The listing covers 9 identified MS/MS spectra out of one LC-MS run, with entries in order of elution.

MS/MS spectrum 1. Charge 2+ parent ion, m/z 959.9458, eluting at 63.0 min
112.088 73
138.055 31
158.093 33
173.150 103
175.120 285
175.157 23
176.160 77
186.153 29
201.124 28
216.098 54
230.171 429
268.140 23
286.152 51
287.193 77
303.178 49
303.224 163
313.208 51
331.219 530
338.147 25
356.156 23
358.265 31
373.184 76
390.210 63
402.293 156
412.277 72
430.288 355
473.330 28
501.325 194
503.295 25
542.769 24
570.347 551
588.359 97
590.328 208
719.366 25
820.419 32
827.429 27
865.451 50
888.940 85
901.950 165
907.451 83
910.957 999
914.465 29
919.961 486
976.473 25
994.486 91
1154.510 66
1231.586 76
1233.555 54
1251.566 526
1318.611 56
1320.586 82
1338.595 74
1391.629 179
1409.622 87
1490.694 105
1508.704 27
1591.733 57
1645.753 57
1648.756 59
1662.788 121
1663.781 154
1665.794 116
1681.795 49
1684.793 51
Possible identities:
#1 (tmt)-TVAS(ph)PC(cam)SSTESLSQR - confident, 99%
Elemental formula: C71[13C]4H129N21[15N]O32PS | Theoretical neutral mass: 1917.8706 Da | Protein match: Zinc finger and BTB domain-containing protein 18 (Zbtb18, Q9WUK6) | Precursor neutral mass: 1917.877 Da | Order not shown by the fragments: none
Fragment annotation:
112.088 73 imm(R-17)
138.055 31 n/a
158.093 33 y_1-17
173.150 103 n/a
175.120 285 y_1
175.157 23 n/a
176.160 77 n/a
186.153 29 n/a
201.124 28 internal SL
216.098 54 internal SQ
230.171 429 tag ion
268.140 23 n/a
286.152 51 y_2-17
287.193 77 n/a
303.178 49 y_2
303.224 163 a_1
313.208 51 n/a
331.219 530 b_1
338.147 25 n/a
356.156 23 n/a
358.265 31 n/a
373.184 76 y_3-17
390.210 63 y_3
402.293 156 a_2
412.277 72 b_2-18
430.288 355 b_2
473.330 28 a_3
501.325 194 b_3
503.295 25 y_4
542.769 24 n/a
570.347 551 b_4-98
588.359 97 n/a
590.328 208 y_5
719.366 25 y_6
820.419 32 y_7
827.429 27 b_6-98
865.451 50 n/a
888.940 85 n/a
901.950 165 n/a
907.451 83 y_8
910.957 999 prec-98^2+
914.465 29 b_7-98
919.961 486 n/a
976.473 25 y_9-18
994.486 91 y_9
1154.510 66 y_10
1231.586 76 b_10-98
1233.555 54 y_11-18
1251.566 526 y_11
1318.611 56 b_11-98
1320.586 82 y_12-98
1338.595 74 n/a
1391.629 179 y_13-98
1409.622 87 n/a
1490.694 105 y_14-98
1508.704 27 n/a
1591.733 57 n/a
1645.753 57 n/a
1648.756 59 n/a
1662.788 121 n/a
1663.781 154 n/a
1665.794 116 n/a
1681.795 49 n/a
1684.793 51 n/a

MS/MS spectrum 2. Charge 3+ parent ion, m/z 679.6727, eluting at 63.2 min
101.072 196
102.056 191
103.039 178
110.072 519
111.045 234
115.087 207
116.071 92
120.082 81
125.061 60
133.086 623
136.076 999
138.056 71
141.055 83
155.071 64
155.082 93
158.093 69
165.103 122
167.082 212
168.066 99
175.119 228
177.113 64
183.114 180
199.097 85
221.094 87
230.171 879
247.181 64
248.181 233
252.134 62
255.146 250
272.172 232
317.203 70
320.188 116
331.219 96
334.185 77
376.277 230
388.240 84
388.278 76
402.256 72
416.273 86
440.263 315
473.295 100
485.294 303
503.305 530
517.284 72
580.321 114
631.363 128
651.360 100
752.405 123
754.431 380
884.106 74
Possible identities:
#1 (tmt)-SVSPPGYAAQTAAS(ph)PAPR - probable, 95%
#2 (tmt)-SVSPPGYAAQT(ph)AASPAPR - unlikely, 5%
Too few site-determining ions to place the modification firmly.
Elemental formula: C83[13C]4H139N23[15N]O30P | Theoretical neutral mass: 2035.9931 Da | Protein match: Adenylate cyclase type 5 (Adcy5, P84309) | Precursor neutral mass: 2035.996 Da | Order not shown by the fragments: P4-G6, Y7-S14, P15-A16
Fragment annotation, taking the likeliest candidate:
101.072 196 imm(Q)
102.056 191 n/a
103.039 178 n/a
110.072 519 n/a
111.045 234 n/a
115.087 207 n/a
116.071 92 n/a
120.082 81 n/a
125.061 60 n/a
133.086 623 n/a
136.076 999 imm(Y)
138.056 71 n/a
141.055 83 n/a
155.071 64 n/a
155.082 93 n/a
158.093 69 y_1-17
165.103 122 n/a
167.082 212 n/a
168.066 99 n/a
175.119 228 y_1
177.113 64 n/a
183.114 180 n/a
199.097 85 n/a
221.094 87 n/a
230.171 879 tag ion
247.181 64 n/a
248.181 233 n/a
252.134 62 internal PPG
255.146 250 y_2-17
272.172 232 y_2
317.203 70 b_1
320.188 116 n/a
331.219 96 n/a
334.185 77 n/a
376.277 230 n/a
388.240 84 n/a
388.278 76 a_2
402.256 72 n/a
416.273 86 b_2
440.263 315 y_4
473.295 100 n/a
485.294 303 b_3-18
503.305 530 b_3
517.284 72 n/a
580.321 114 y_6-98
631.363 128 n/a
651.360 100 y_7-98
752.405 123 y_8-98
754.431 380 b_6
884.106 74 n/a

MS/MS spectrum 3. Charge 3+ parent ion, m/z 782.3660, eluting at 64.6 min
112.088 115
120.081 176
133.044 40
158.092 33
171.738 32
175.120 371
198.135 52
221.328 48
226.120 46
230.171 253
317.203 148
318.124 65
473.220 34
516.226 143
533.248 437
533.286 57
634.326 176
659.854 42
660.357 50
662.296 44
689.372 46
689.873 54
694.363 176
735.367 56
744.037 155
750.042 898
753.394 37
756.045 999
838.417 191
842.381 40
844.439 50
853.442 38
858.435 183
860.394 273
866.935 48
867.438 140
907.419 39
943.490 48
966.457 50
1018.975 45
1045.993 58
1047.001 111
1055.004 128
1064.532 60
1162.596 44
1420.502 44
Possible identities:
#1 (tmt)-SSETFGPAGVRS(ph)PTEPTC(cam)R - confident, 99%
Elemental formula: C92[13C]4H155N27[15N]O36PS | Theoretical neutral mass: 2344.0722 Da | Protein match: Bridge-like lipid transfer protein family member 1 (Bltp1, A2AAE1) | Precursor neutral mass: 2344.076 Da | Order not shown by the fragments: S2-T4, F5-G6, P7-V10, P13-T14, P16-C18
Fragment annotation:
112.088 115 imm(R-17)
120.081 176 imm(F)
133.044 40 imm(C(cam))
158.092 33 y_1-17
171.738 32 n/a
175.120 371 y_1
198.135 52 n/a
221.328 48 n/a
226.120 46 internal GPA
230.171 253 tag ion
317.203 148 b_1
318.124 65 y_2-17
473.220 34 n/a
516.226 143 y_4-17
533.248 437 y_4
533.286 57 n/a
634.326 176 b_4
659.854 42 b_11^2+
660.357 50 b_11^2+ M+1
662.296 44 y_5
689.372 46 n/a
689.873 54 n/a
694.363 176 b_12-98^2+
735.367 56 n/a
744.037 155 n/a
750.042 898 n/a
753.394 37 n/a
756.045 999 n/a
838.417 191 b_6
842.381 40 y_7-18
844.439 50 n/a
853.442 38 n/a
858.435 183 n/a
860.394 273 y_7
866.935 48 n/a
867.438 140 n/a
907.419 39 n/a
943.490 48 n/a
966.457 50 n/a
1018.975 45 n/a
1045.993 58 n/a
1047.001 111 n/a
1055.004 128 n/a
1064.532 60 n/a
1162.596 44 b_10
1420.502 44 n/a

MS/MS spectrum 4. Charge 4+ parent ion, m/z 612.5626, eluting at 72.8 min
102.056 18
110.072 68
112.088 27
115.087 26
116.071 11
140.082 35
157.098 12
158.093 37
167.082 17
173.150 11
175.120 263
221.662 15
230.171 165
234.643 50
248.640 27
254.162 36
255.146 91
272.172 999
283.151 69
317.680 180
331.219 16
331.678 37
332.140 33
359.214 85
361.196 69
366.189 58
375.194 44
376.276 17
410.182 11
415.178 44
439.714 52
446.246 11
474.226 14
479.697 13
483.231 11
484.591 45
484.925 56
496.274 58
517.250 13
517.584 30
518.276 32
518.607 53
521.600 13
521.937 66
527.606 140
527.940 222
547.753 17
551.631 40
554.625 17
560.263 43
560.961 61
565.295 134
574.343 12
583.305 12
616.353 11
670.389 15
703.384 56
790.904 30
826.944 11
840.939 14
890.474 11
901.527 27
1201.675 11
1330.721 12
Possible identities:
#1 (tmt)-EHS(ph)PSESEK(tmt)EVVIADPR - confident, 98%
Elemental formula: C96[13C]8H170N25[15N]2O38P | Theoretical neutral mass: 2446.2147 Da | Protein match: Transcriptional repressor NF-X1 (Nfx1, B1AY10) | Precursor neutral mass: 2446.221 Da | Order not shown by the fragments: P4-K9, V12-D15
Fragment annotation:
102.056 18 imm(E)
110.072 68 imm(H)
112.088 27 imm(R-17)
115.087 26 n/a
116.071 11 n/a
140.082 35 n/a
157.098 12 n/a
158.093 37 y_1-17
167.082 17 n/a
173.150 11 n/a
175.120 263 y_1
221.662 15 n/a
230.171 165 tag ion
234.643 50 n/a
248.640 27 b_2^2+
254.162 36 y_2-18
255.146 91 y_2-17
272.172 999 y_2
283.151 69 b_3-98^2+
317.680 180 n/a
331.219 16 a_1
331.678 37 b_4-98^2+
332.140 33 b_3^2+
359.214 85 b_1
361.196 69 n/a
366.189 58 n/a
375.194 44 b_5-98^2+
376.276 17 n/a
410.182 11 n/a
415.178 44 b_5-18^2+
439.714 52 b_6-98^2+
446.246 11 n/a
474.226 14 n/a
479.697 13 b_6-18^2+
483.231 11 b_7-98^2+
484.591 45 n/a
484.925 56 n/a
496.274 58 b_2
517.250 13 b_9^3+
517.584 30 n/a
518.276 32 n/a
518.607 53 n/a
521.600 13 n/a
521.937 66 n/a
527.606 140 n/a
527.940 222 n/a
547.753 17 b_8-98^2+
551.631 40 n/a
554.625 17 n/a
560.263 43 b_10^3+
560.961 61 n/a
565.295 134 b_3-98
574.343 12 internal SEK(tmt)
583.305 12 n/a
616.353 11 internal EK(tmt)E
670.389 15 y_6
703.384 56 internal ESEK(tmt)
790.904 30 b_10-98^2+
826.944 11 n/a
840.939 14 n/a
890.474 11 n/a
901.527 27 n/a
1201.675 11 n/a
1330.721 12 n/a

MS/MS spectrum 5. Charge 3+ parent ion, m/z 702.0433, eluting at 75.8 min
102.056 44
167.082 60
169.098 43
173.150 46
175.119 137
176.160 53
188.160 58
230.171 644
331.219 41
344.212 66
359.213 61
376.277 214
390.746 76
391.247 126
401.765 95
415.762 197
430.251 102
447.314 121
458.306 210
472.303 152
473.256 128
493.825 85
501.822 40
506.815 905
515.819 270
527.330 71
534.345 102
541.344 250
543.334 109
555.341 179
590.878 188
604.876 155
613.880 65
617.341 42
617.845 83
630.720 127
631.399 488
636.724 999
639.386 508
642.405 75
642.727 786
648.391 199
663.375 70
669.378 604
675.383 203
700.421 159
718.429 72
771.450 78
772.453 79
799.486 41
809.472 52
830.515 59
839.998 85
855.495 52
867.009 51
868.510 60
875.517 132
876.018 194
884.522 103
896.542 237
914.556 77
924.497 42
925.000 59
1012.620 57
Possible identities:
#1 (tmt)-NEK(tmt)LS(ph)PVS(ph)PSAK(tmt) - confident, 99%
Elemental formula: C78[13C]12H155N18[15N]3O31P2 | Theoretical neutral mass: 2103.0987 Da | Protein match: Ankyrin-2 (Ank2, Q8C8R3) | Precursor neutral mass: 2103.108 Da | Order not shown by the fragments: S5-S8
Fragment annotation:
102.056 44 imm(E)
167.082 60 n/a
169.098 43 n/a
173.150 46 n/a
175.119 137 n/a
176.160 53 n/a
188.160 58 n/a
230.171 644 tag ion
331.219 41 n/a
344.212 66 b_1
359.213 61 n/a
376.277 214 y_1
390.746 76 n/a
391.247 126 n/a
401.765 95 n/a
415.762 197 b_3^2+
430.251 102 n/a
447.314 121 y_2
458.306 210 n/a
472.303 152 b_4^2+
473.256 128 b_2
493.825 85 n/a
501.822 40 n/a
506.815 905 b_5-98^2+
515.819 270 n/a
527.330 71 n/a
534.345 102 y_3
541.344 250 n/a
543.334 109 n/a
555.341 179 b_6-98^2+
590.878 188 n/a
604.876 155 b_7-98^2+
613.880 65 n/a
617.341 42 n/a
617.845 83 n/a
630.720 127 n/a
631.399 488 y_4
636.724 999 n/a
639.386 508 n/a
642.405 75 n/a
642.727 786 n/a
648.391 199 n/a
663.375 70 n/a
669.378 604 prec-98^3+
675.383 203 n/a
700.421 159 y_5-98
718.429 72 n/a
771.450 78 n/a
772.453 79 n/a
799.486 41 y_6-98
809.472 52 n/a
830.515 59 b_3
839.998 85 n/a
855.495 52 n/a
867.009 51 n/a
868.510 60 n/a
875.517 132 n/a
876.018 194 n/a
884.522 103 n/a
896.542 237 y_7-98
914.556 77 n/a
924.497 42 n/a
925.000 59 n/a
1012.620 57 b_5-98

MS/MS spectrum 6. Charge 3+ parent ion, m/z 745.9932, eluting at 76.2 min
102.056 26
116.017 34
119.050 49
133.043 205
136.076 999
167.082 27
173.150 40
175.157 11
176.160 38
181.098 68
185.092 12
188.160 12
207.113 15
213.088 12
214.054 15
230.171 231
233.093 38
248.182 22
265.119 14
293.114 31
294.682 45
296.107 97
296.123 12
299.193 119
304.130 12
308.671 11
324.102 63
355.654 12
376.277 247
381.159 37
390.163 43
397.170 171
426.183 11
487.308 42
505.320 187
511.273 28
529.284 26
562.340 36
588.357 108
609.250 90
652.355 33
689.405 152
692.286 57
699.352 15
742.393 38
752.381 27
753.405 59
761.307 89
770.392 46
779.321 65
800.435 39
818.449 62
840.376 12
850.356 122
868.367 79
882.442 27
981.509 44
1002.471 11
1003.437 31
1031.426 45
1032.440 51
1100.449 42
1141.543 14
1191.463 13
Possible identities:
#1 (tmt)-S(ph)PDTSAYC(cam)YETM(ox)EK(tmt) - confident, 99%
Elemental formula: C86[13C]8H145N18[15N]2O36PS2 | Theoretical neutral mass: 2234.9518 Da | Protein match: Microtubule-associated protein 1B (Map1b, P14873) | Precursor neutral mass: 2234.958 Da | Order not shown by the fragments: P2-D3, T4-A6
Fragment annotation:
102.056 26 imm(E)
116.017 34 n/a
119.050 49 n/a
133.043 205 imm(C(cam))
136.076 999 imm(Y)
167.082 27 n/a
173.150 40 n/a
175.157 11 n/a
176.160 38 n/a
181.098 68 n/a
185.092 12 internal PD-28
188.160 12 n/a
207.113 15 n/a
213.088 12 internal PD
214.054 15 n/a
230.171 231 tag ion
233.093 38 n/a
248.182 22 n/a
265.119 14 internal YE-28
293.114 31 internal YE
294.682 45 n/a
296.107 97 internal YC(cam)-28
296.123 12 n/a
299.193 119 n/a
304.130 12 n/a
308.671 11 n/a
324.102 63 internal YC(cam)
355.654 12 n/a
376.277 247 y_1
381.159 37 n/a
390.163 43 n/a
397.170 171 b_1
426.183 11 n/a
487.308 42 y_2-18
505.320 187 y_2
511.273 28 b_3-98
529.284 26 n/a
562.340 36 n/a
588.357 108 y_3-64
609.250 90 b_3
652.355 33 y_3
689.405 152 y_4-64
692.286 57 b_4-18
699.352 15 b_5-98
742.393 38 n/a
752.381 27 n/a
753.405 59 y_4
761.307 89 n/a
770.392 46 b_6-98
779.321 65 b_5-18
800.435 39 n/a
818.449 62 y_5-64
840.376 12 a_6
850.356 122 b_6-18
868.367 79 b_6
882.442 27 y_5
981.509 44 y_6-64
1002.471 11 n/a
1003.437 31 a_7
1031.426 45 b_7
1032.440 51 n/a
1100.449 42 n/a
1141.543 14 y_7-64
1191.463 13 b_8

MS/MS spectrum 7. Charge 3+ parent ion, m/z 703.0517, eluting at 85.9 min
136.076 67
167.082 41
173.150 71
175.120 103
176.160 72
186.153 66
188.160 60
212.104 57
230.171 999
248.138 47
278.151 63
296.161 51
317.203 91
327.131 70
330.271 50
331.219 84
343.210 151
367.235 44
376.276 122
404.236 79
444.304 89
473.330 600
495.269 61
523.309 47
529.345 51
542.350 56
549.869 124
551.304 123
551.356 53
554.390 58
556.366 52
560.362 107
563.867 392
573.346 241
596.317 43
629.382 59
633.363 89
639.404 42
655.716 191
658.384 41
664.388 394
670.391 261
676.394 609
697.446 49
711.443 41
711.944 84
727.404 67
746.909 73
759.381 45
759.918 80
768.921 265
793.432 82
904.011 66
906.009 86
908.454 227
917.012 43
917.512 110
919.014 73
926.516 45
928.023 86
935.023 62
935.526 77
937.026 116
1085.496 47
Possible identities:
#1 (tmt)-SSFLEDK(tmt)STT(ph)PK(tmt) - probable, 95%
Elemental formula: C82[13C]12H155N17[15N]3O31P | Theoretical neutral mass: 2106.1218 Da | Protein match: Microtubule-associated protein 1A (Map1a, Q9QYR6) | Precursor neutral mass: 2106.133 Da | Order not shown by the fragments: S8-T9
Fragment annotation:
136.076 67 n/a
167.082 41 n/a
173.150 71 n/a
175.120 103 n/a
176.160 72 n/a
186.153 66 n/a
188.160 60 n/a
212.104 57 n/a
230.171 999 tag ion
248.138 47 n/a
278.151 63 n/a
296.161 51 n/a
317.203 91 b_1
327.131 70 n/a
330.271 50 n/a
331.219 84 n/a
343.210 151 n/a
367.235 44 n/a
376.276 122 y_1
404.236 79 b_2
444.304 89 n/a
473.330 600 y_2
495.269 61 n/a
523.309 47 a_3
529.345 51 n/a
542.350 56 n/a
549.869 124 n/a
551.304 123 b_3
551.356 53 y_6-98^2+
554.390 58 n/a
556.366 52 y_3-98
560.362 107 n/a
563.867 392 n/a
573.346 241 n/a
596.317 43 n/a
629.382 59 n/a
633.363 89 b_7^2+
639.404 42 n/a
655.716 191 n/a
658.384 41 n/a
664.388 394 b_4
670.391 261 prec-98^3+
676.394 609 n/a
697.446 49 n/a
711.443 41 n/a
711.944 84 n/a
727.404 67 b_9^2+
746.909 73 n/a
759.381 45 n/a
759.918 80 n/a
768.921 265 b_10-98^2+
793.432 82 b_5
904.011 66 n/a
906.009 86 n/a
908.454 227 b_6
917.012 43 n/a
917.512 110 n/a
919.014 73 n/a
926.516 45 n/a
928.023 86 n/a
935.023 62 n/a
935.526 77 n/a
937.026 116 n/a
1085.496 47 n/a

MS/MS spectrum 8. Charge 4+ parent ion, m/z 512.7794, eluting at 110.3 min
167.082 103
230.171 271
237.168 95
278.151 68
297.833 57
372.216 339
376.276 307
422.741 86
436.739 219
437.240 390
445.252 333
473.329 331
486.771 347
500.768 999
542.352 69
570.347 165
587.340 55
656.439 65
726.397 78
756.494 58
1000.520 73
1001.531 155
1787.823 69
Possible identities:
#1 (tmt)-RLEDEQPPTLS(ph)PK(tmt) - probable, 90%
#2 (tmt)-RLEDEQPPT(ph)LSPK(tmt) - unlikely, 10%
Too few site-determining ions to place the modification firmly.
Elemental formula: C81[13C]8H149N20[15N]2O30P | Theoretical neutral mass: 2047.0757 Da | Protein match: Calcium-activated potassium channel subunit alpha-1 (Kcnma1, Q08460) | Precursor neutral mass: 2047.088 Da | Order not shown by the fragments: R1-D4, P7-S11
Fragment annotation, taking the likeliest candidate:
167.082 103 n/a
230.171 271 tag ion
237.168 95 y_2^2+
278.151 68 n/a
297.833 57 n/a
372.216 339 b_4^2+
376.276 307 y_1
422.741 86 n/a
436.739 219 b_5^2+
437.240 390 n/a
445.252 333 n/a
473.329 331 y_2
486.771 347 n/a
500.768 999 b_6^2+
542.352 69 y_3-98
570.347 165 n/a
587.340 55 n/a
656.439 65 n/a
726.397 78 b_4-17
756.494 58 n/a
1000.520 73 b_6
1001.531 155 n/a
1787.823 69 n/a

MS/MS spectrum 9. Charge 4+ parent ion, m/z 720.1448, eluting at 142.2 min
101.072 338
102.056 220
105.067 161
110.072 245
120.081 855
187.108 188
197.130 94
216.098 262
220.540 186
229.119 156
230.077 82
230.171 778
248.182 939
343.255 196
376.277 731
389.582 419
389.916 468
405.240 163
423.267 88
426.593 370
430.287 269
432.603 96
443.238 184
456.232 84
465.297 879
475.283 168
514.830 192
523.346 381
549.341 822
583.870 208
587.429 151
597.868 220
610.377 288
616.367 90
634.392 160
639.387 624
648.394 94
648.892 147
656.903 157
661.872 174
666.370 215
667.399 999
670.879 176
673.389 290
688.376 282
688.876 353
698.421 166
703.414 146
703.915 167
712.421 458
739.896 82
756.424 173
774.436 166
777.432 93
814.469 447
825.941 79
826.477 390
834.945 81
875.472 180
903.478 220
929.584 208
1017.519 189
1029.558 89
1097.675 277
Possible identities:
#1 (tmt)-K(tmt)LGGDVS(ph)PTQIDVSQFGSFK(tmt) - confident, 99%
Elemental formula: C118[13C]12H209N27[15N]3O40P | Theoretical neutral mass: 2876.5294 Da | Protein match: Microtubule-associated protein 1B (Map1b, P14873) | Precursor neutral mass: 2876.550 Da | Order not shown by the fragments: L2-D5, S7-D12, S14-Q15
Fragment annotation:
101.072 338 imm(Q)
102.056 220 n/a
105.067 161 n/a
110.072 245 n/a
120.081 855 imm(F)
187.108 188 internal VS
197.130 94 n/a
216.098 262 internal SQ
220.540 186 n/a
229.119 156 internal ID
230.077 82 internal GGD
230.171 778 tag ion
248.182 939 n/a
343.255 196 n/a
376.277 731 y_1
389.582 419 n/a
389.916 468 n/a
405.240 163 n/a
423.267 88 n/a
426.593 370 n/a
430.287 269 n/a
432.603 96 n/a
443.238 184 n/a
456.232 84 n/a
465.297 879 b_5^2+
475.283 168 n/a
514.830 192 b_6^2+
523.346 381 y_2
549.341 822 b_7-98^2+
583.870 208 n/a
587.429 151 b_1
597.868 220 b_8-98^2+
610.377 288 y_3
616.367 90 n/a
634.392 160 n/a
639.387 624 n/a
648.394 94 b_9-98^2+
648.892 147 b_9-98^2+ M+1
656.903 157 n/a
661.872 174 n/a
666.370 215 n/a
667.399 999 y_4
670.879 176 n/a
673.389 290 n/a
688.376 282 b_9-18^2+
688.876 353 b_9-18^2+ M+1
698.421 166 n/a
703.414 146 n/a
703.915 167 n/a
712.421 458 b_10-98^2+
739.896 82 n/a
756.424 173 n/a
774.436 166 n/a
777.432 93 n/a
814.469 447 y_5
825.941 79 n/a
826.477 390 b_12-98^2+
834.945 81 n/a
875.472 180 b_12^2+
903.478 220 n/a
929.584 208 b_5
1017.519 189 n/a
1029.558 89 y_7
1097.675 277 b_7-98

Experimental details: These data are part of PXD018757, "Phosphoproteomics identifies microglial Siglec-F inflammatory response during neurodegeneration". The sample derives from Mus musculus. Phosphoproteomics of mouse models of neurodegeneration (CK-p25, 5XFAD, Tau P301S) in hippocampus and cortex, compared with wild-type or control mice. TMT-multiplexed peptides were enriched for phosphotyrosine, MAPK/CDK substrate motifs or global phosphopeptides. The sample: method: TMT labelled, phosphopeptide enrichment, LC-MS/MS. Proteins were digested with trypsin. Fragmentation by HCD.